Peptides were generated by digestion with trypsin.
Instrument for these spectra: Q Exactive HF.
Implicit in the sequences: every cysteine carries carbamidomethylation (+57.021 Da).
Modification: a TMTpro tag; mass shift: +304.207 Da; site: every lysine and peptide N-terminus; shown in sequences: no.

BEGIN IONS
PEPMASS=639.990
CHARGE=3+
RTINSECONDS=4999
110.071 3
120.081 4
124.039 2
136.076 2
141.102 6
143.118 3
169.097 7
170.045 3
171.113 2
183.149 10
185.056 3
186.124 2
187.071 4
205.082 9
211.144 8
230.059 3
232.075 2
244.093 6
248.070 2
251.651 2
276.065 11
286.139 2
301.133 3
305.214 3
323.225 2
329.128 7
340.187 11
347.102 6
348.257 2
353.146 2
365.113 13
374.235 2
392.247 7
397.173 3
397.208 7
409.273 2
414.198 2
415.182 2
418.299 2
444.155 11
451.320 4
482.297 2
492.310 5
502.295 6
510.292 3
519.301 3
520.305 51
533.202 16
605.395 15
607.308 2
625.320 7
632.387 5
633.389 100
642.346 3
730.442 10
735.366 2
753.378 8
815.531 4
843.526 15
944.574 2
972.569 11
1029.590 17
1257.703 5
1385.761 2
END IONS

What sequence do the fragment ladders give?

The precursor at m/z 639.990, charge 3+, has a neutral mass of 1916.948 Da.

y ladder, read from the C-terminal end, beginning with water plus a proton (19.018):
y 205.082: +186.064 = a gap that could be W, or A + D, or E + G
y 365.113: +160.031 = C(+57.02)
y 533.202: +168.089 = a gap that could be A + P
Final y -> MH+: 1384.75 = an unassigned stretch

Starting from a proton (1.007), the b series reads from the N-terminus:
b1 392.247: +391.240 = S with the terminal +304.21
b2 520.305: +128.058 = Q
b3 633.389: +113.084 = L/I
b4 730.442: +97.053 = P
b5 843.526: +113.084 = L/I
b6 972.569: +129.043 = E
b7 1029.590: +57.021 = G
b9 1257.703: +228.113 = a gap that could be D + L/I, or E + V, or M + P
b10 1385.761: +128.058 = Q

Result: SQLPLEG[gap 228.113]Q[gap 168.089]C[gap 186.064], incomplete where a mass is shown. Leu and Ile weigh the same, so both are written L.

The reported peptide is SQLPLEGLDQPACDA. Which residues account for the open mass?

228.113: LD, 228.111 by calculation
168.089: PA, 168.090 by calculation
186.064: DA, 186.064 by calculation
The whole peptide comes to 1916.947 Da, against 1916.948 measured.

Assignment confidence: 0.99
Peak labels: 205.08 is y2, 365.11 is y3, 533.20 is y5, 392.25 is b1, 520.31 is b2, 633.39 is b3, 730.44 is b4, 843.53 is b5, 972.57 is b6, 1029.59 is b7, 1257.70 is b9, 1385.76 is b10, 187.07 is y2-H2O, 347.10 is y3-H2O, 502.30 is b2-H2O, 492.31 is a2, 605.40 is a3, 815.53 is a5, 944.57 is a6, 141.10 is int. PA-CO, 143.12 is int. GL-CO, 169.10 is int. PA, 171.11 is int. GL, 183.15 is int. LP-CO, 211.14 is int. LP, 232.08 is int. AC, 244.09 is int. DQ, 248.07 is int. CD-CO, 276.07 is int. CD, 286.14 is int. GLD, 329.13 is int. PAC, 340.19 is int. PLE, 397.21 is int. PLEG, 414.20 is int. GLDQ, 415.18 is int. EGLD, 444.16 is int. PACD, 510.29 is int. PLEGL, 625.32 is int. PLEGLD, 305.21 is tag ion